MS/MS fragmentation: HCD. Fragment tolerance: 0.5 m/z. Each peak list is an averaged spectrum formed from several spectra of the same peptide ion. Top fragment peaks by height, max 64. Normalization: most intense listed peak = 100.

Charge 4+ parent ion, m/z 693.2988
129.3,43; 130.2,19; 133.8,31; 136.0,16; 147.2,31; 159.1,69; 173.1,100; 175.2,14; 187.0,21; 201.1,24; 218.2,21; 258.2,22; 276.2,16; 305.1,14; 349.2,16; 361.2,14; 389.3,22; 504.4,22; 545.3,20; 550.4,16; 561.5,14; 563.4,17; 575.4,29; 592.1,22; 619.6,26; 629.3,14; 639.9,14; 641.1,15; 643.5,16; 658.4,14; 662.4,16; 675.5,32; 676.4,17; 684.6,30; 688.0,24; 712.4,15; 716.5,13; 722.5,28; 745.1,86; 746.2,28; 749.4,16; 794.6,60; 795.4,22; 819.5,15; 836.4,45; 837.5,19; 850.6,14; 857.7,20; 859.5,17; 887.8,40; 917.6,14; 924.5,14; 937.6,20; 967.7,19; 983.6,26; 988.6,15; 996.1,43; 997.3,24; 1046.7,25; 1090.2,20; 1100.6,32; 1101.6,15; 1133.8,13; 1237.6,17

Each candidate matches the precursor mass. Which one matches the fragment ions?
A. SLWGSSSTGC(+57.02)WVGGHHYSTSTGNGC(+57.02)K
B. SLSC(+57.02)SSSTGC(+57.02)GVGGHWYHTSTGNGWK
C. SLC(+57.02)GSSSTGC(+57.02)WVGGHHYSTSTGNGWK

SLC(+57.02)GSSSTGC(+57.02)WVGGHHYSTSTGNGWK, listed as C. Count of matched b and y ions: 6 for A, 16 for B and 29 for C.

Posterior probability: 99%
Assignments: 129.3 y(1)-H2O; 136.0 imm Y; 147.2 y(1); 159.1 imm W; 173.1 a(2); 201.1 b(2); 361.2 b(3); 504.4 y(4); 561.5 y(5); 619.6 y(11)²⁺; 641.1 b(18)³⁺; 662.4 y(6); 688.0 y(12)²⁺; 716.5 y(13)²⁺; 745.1 y(14)²⁺; 749.4 y(7); 794.6 y(15)²⁺; 850.6 y(8); 857.7 y(24)³⁺; 887.8 y(16)²⁺; 917.6 b(17)²⁺; 937.6 y(9); 967.7 y(17)²⁺; 996.1 y(18)²⁺; 1046.7 y(19)²⁺; 1090.2 y(20)²⁺; 1100.6 y(10); 1101.6 y(10) isotope; 1133.8 y(21)²⁺; 1237.6 y(11)